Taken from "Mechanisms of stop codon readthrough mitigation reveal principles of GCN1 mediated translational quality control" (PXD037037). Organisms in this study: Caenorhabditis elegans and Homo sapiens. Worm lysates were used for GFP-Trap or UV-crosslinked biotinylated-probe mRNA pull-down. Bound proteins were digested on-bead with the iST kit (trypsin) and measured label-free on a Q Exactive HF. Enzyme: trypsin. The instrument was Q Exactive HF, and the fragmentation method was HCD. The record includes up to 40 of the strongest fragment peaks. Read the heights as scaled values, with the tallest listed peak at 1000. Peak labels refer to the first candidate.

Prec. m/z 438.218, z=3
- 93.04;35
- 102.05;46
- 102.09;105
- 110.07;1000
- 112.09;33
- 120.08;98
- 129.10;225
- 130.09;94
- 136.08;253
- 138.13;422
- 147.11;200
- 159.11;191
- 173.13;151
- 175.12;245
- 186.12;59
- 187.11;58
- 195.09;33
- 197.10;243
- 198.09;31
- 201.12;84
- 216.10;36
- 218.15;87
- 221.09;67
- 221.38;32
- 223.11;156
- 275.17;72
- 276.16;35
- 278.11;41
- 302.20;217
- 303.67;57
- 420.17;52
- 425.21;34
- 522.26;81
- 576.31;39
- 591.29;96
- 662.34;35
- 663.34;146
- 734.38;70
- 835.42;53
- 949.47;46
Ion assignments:
- 175.12: y(1) +R
- 276.16: y(2) +T
- 576.31: y(4) +NK(cm)
- 663.34: y(5) +S
- 734.38: y(6) +A
- 835.42: y(7) +T
- 949.47: y(8) +N
- 201.12: b(2) +LS
- 173.13: a(2)
- 112.09: imm R-NH3
- 136.08: imm Y
Candidate peptides:
- LSYNTASNK(cm)TR [75%]
Measured neutral mass: 1311.632 Da